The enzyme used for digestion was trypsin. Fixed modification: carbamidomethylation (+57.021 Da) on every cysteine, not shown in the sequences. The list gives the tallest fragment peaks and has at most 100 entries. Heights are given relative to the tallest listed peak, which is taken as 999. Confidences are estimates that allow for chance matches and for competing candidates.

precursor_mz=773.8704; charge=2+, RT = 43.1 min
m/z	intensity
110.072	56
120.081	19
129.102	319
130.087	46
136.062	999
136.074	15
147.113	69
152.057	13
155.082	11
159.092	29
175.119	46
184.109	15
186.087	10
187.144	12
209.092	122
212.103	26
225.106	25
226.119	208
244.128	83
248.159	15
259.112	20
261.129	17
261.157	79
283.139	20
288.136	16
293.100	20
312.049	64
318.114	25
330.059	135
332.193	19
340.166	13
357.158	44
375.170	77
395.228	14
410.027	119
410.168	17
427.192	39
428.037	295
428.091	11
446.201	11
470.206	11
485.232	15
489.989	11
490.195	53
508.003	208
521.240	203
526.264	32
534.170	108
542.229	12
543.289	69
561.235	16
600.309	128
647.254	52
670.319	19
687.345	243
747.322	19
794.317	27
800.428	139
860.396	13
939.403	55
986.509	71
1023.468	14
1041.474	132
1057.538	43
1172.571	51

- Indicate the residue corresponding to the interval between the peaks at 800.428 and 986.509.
  They sit 186.081 apart, and that matches tryptophan (W) (residue mass 186.079).

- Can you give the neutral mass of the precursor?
  It is 1545.726 Da, since (m/z − 1.00728) × 2 gives that value.

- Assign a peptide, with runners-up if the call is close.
  - DKMDAWLSGPNANK (99%)

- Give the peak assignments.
  129.102 is y1-18; 130.087 is y1-17; 147.113 is y1; 159.092 is imm W; 226.119 is b2-18; 244.128 is b2; 261.157 is y2; 283.139 is PNA internal; 318.114 is MDA internal; 332.193 is y3; 357.158 is b3-18; 375.170 is b3; 490.195 is b4; 526.264 is y5-17; 543.289 is y5; 561.235 is b5; 600.309 is y6; 670.319 is y7-17; 687.345 is y7; 747.322 is b6; 800.428 is y8; 860.396 is b7; 986.509 is y9; 1057.538 is y10; 1172.571 is y11

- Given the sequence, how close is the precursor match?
  Calculation gives m/z 773.8696, hence an error of +1.1 ppm.